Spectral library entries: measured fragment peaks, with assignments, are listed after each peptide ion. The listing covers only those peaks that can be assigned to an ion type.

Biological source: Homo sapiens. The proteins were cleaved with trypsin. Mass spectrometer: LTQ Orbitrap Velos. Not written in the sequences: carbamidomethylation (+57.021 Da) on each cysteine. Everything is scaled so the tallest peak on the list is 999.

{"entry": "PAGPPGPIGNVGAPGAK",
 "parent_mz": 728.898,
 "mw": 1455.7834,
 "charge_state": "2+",
 "mass_to_charge": [127.09, 129.10, 130.09, 141.10, 147.11, 155.08, 169.10, 198.12, 226.12, 252.13, 275.17, 323.17, 372.22, 500.28, 567.81, 616.34, 770.41, 980.54, 1037.57, 1134.62],
 "ab": [633, 267, 77, 231, 130, 798, 105, 66, 685, 130, 240, 129, 999, 134, 101, 364, 236, 237, 117, 350],
 "assignment": ["int GP-CO", "y1-H2O+", "y1-NH3+", "a2+", "y1+", "int GP", "b2+", "a3+", "b3+", "int GPP", "y3+", "b4+", "y4+", "y6+", "y13++", "y14++", "y9+", "y11+", "y12+", "y13+"]}
Confidence: almost certain